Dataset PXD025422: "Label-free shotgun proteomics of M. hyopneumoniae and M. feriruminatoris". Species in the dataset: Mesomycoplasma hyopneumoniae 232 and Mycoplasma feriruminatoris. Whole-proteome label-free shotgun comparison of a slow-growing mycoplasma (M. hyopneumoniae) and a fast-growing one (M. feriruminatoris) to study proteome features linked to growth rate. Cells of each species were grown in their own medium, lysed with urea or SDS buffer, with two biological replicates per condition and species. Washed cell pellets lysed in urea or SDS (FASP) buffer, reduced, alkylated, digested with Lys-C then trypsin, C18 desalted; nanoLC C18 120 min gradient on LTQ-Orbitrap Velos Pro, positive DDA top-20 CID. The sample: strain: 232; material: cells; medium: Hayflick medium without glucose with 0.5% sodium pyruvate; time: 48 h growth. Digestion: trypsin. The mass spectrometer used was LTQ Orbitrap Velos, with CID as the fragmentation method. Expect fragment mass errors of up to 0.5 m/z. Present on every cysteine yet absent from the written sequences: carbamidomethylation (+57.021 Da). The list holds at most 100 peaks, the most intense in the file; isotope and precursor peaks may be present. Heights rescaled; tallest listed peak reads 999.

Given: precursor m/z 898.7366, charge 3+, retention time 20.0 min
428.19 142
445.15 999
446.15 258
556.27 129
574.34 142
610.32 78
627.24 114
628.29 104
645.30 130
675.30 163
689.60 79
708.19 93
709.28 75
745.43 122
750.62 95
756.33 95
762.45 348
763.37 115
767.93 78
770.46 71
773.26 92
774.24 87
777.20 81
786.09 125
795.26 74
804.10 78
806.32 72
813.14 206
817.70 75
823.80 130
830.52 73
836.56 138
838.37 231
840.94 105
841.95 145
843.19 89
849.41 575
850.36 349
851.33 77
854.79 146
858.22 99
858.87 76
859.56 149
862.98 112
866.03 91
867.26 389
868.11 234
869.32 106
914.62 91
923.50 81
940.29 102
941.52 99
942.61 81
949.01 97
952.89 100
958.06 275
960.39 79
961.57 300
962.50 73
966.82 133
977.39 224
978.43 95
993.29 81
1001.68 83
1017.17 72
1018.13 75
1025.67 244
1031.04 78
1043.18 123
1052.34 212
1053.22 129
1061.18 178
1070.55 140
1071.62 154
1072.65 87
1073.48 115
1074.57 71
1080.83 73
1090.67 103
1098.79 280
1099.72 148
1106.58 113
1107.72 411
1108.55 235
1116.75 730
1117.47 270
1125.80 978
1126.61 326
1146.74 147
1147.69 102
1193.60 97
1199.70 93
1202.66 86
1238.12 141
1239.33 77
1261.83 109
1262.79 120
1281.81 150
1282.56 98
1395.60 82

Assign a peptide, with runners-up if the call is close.
ATTENQKPAEQTDSSEQSSTEPKSN
Probability correct: 99%

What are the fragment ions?
445.15 (y4) | 574.34 (y5) | 675.30 (y6) | 762.45 (y7) | 849.41 (y8) | 977.39 (y9) | 1106.58 (y10) | 1193.60 (y11) | 1395.60 (y13) | 961.57 (y18^2) | 1025.67 (y19^2) | 1146.74 (y21^2) | 1261.83 (y23^2) | 645.30 (b6) | 773.26 (b7) | 1070.55 (b10) | 859.56 (b16^2) | 966.82 (b18^2) | 1061.18 (b20^2) | 1125.80 (b21^2) | 1238.12 (b23^2) | 1281.81 (b24^2) | 428.19 (y4-NH3) | 556.27 (y5-H2O) | 960.39 (y9-NH3) | 627.24 (b6-H2O) | 756.33 (b7-NH3) | 958.06 (b18-H2O^2) | 1116.75 (b21-H2O^2) | 923.50 (b17^2 or b9-H2O) | 446.15 (y4 M+1) | 763.37 (y7 M+1) | 850.36 (y8 M+1) | 978.43 (y9 M+1)